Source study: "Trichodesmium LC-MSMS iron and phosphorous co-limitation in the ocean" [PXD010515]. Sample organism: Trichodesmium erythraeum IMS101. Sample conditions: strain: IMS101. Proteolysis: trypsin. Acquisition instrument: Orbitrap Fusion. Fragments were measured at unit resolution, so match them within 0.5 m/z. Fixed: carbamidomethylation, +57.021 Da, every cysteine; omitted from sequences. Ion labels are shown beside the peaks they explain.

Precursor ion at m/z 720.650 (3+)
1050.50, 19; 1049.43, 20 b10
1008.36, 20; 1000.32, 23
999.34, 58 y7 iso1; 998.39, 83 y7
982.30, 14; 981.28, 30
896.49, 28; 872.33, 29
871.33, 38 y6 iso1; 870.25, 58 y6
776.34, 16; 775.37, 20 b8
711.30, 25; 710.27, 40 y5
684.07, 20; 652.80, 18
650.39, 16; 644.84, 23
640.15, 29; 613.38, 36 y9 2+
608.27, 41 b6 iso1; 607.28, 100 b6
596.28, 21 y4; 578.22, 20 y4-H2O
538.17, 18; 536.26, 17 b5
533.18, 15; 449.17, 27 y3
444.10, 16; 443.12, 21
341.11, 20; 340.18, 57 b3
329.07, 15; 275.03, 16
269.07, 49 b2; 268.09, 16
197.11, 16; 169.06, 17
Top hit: MHAPVAPACNIQCNFCNR
Confidence: near certain, 99%
Explained intensity: 59%
Cleavages seen: 12 of 17
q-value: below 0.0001
Residues whose order the peaks leave open: M1-H2, P4-V5, P7-A8, C16-R18